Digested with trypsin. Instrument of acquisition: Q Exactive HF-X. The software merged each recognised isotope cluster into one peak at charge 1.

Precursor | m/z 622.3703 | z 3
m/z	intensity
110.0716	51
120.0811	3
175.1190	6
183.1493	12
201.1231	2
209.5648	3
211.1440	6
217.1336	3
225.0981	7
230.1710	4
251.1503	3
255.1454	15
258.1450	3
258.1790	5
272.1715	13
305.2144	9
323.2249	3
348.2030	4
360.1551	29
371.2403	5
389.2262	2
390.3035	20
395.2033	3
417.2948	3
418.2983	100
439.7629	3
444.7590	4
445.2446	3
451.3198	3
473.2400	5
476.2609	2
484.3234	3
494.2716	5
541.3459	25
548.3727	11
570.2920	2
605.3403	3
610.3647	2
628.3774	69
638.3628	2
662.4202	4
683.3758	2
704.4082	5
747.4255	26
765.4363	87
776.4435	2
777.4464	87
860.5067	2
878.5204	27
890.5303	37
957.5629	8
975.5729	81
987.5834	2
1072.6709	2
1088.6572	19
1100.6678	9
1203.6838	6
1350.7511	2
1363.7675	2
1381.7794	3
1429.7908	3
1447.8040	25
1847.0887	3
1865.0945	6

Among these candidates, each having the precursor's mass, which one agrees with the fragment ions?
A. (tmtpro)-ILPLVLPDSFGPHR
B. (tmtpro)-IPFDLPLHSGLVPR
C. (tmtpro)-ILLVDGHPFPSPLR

Candidate B.

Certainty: 99%
Ions assigned: b1 418.30; y7 765.44; b4 777.45; y9 975.57; y6 628.38; immonium H 110.07; b5 890.53; int(PFD) 360.16; y8 878.52; y7-H2O 747.43; y5 541.35; y13 1447.80; a1 390.30; y10 1088.66; y2-NH3 255.15; y2 272.17; int(LP-CO) 183.15; b7 1100.67; tag ion 305.21; y9-H2O 957.56; int(HS) 225.10; prec 1865.09; y1 175.12; y11 1203.68; int(LP) 211.14; int(PFDL) 473.24; y3 371.24; b3 662.42; int(PLH) 348.20; int(LHSG) 395.20; b10 1381.78; y13-H2O 1429.79; y8 2+ 439.76; int(LH) 251.15; int(PLHSGL) 605.34; int(SGL) 258.15; y4 484.32; immonium F 120.08; y6-H2O 610.36; y12 1350.75; b6 987.58; int(PFDLP) 570.29; b10-H2O 1363.77; int(PFDLPL) 683.38; y8-H2O 860.51; a7 1072.67